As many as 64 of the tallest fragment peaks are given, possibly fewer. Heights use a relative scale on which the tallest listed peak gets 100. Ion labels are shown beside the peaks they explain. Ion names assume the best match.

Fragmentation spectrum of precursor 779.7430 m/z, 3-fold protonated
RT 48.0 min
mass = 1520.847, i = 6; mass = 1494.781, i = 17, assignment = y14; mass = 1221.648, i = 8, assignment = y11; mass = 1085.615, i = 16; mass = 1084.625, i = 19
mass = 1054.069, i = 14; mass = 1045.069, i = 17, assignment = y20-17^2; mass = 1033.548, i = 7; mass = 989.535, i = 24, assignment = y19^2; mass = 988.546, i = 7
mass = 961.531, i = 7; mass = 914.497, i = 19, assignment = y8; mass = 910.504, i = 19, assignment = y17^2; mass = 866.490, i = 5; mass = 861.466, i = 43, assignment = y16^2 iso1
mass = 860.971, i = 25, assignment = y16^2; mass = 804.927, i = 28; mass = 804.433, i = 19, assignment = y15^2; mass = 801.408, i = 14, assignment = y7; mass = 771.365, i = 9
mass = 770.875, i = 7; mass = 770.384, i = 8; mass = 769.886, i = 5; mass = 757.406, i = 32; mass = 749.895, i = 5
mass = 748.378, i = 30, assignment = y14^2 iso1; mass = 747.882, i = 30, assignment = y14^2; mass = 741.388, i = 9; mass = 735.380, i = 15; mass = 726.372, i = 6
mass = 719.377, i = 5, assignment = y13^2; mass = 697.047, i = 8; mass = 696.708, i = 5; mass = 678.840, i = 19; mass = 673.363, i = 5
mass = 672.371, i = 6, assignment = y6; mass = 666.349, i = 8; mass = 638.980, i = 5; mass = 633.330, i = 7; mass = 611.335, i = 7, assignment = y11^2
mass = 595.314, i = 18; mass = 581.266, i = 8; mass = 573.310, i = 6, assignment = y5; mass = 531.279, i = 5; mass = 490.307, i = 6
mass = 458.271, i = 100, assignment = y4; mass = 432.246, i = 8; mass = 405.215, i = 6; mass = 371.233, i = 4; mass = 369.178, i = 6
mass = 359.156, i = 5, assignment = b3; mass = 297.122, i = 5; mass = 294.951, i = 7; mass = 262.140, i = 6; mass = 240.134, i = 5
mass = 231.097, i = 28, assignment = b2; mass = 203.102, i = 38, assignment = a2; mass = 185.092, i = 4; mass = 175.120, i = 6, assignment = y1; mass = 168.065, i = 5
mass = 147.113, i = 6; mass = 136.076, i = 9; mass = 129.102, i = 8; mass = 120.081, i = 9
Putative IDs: {"TEQGTVLIGSEHGLIEVDPVSR picked at isotope +1": "90%"}
PTMs: none
Molecular formula: C100H166N28O36
Calculated mass: 2335.2020 Da
Taxon: Homo sapiens
Precursor neutral mass: 2336.207 Da (M+1 peak)
Residues the ladder does not order: T1-E2, G4-T5, S10-E11, H12-L14, P19-S21

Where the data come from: Organism of origin: Homo sapiens. The protease here was trypsin. Spectra were acquired by HCD fragmentation.